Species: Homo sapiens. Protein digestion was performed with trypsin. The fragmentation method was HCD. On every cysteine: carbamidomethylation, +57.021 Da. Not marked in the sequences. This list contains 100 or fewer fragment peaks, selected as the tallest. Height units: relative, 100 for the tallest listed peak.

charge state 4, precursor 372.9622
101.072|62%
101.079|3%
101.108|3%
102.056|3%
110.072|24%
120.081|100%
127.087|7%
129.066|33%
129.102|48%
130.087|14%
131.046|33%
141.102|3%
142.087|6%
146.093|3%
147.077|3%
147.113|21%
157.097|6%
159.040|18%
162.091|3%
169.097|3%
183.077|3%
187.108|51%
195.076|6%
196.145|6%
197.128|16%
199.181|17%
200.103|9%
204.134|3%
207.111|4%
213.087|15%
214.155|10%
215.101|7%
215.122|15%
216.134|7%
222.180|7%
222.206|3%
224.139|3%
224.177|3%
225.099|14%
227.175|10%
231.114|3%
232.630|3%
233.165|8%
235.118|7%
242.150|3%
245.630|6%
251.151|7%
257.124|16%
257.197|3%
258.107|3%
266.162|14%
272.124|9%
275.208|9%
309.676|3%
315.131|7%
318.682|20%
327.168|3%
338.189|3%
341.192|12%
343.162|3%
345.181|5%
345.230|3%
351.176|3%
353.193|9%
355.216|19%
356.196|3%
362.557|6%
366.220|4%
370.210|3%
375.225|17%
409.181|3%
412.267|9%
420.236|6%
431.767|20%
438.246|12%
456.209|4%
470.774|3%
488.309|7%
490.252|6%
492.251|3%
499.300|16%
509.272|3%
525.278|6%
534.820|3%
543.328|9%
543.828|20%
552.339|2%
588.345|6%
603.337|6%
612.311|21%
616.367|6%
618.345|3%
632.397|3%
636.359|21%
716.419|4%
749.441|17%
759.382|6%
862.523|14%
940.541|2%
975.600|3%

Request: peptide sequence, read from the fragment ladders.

Precursor m/z 372.9622, charge 4+, neutral mass 1487.820 Da.

The y series is read from the C-terminus and starts from water plus a proton (19.018):
y1 147.113: +128.095 = K
y2 275.208: +128.095 = K
y3 412.267: +137.059 = H
y4 499.300: +87.033 = S
y5 636.359: +137.059 = H
y6 749.441: +113.082 = L/I
y7 862.523: +113.082 = L/I
Between the last y ion and the whole peptide (MH+): 626.30 = a stretch of undetermined residues

b fragments, read from the N-terminus, starting with one proton (1.007):
b1 159.040: +158.033 = D with the terminal +43.01
b2 258.107: +99.067 = V
b3 315.131: +57.024 = G

Given the precursor mass, the b ion at 315.131 and the y ion at 862.523 break bonds that are 312.18 apart: a stretch of undetermined residues

That gives (carb)-DVG(312.18 Da)LLHSHKK; these steps do not settle the rest. Read L as L or I.

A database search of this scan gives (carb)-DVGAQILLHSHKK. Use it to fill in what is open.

312.18 = AQI (calculated 312.180)
Whole peptide: calculated 1487.821 Da, measured 1487.820.

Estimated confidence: 0.99
Peak annotations: 147.113 y1, 275.208 y2, 412.267 y3, 499.300 y4, 636.359 y5, 318.682 y5 2+, 749.441 y6, 375.225 y6 2+, 862.523 y7, 431.767 y7 2+, 488.309 y8 2+, 552.339 y9 2+, 616.367 y11 2+, 159.040 b1, 258.107 b2, 315.131 b3, 129.102 y1-H2O, 130.087 y1-NH3, 257.197 y2-H2O, 618.345 y5-H2O, 309.676 y5-H2O 2+, 366.220 y6-H2O 2+, 543.328 y9-H2O 2+, 543.828 y9-NH3 2+, 131.046 a1, 257.124 GAQ internal, 353.193 SHK internal, 356.196 VGAQ internal, 370.210 GAQI internal, 490.252 HSHK internal, 101.072 Imm-Q, 101.108 Imm-K, 110.072 Imm-H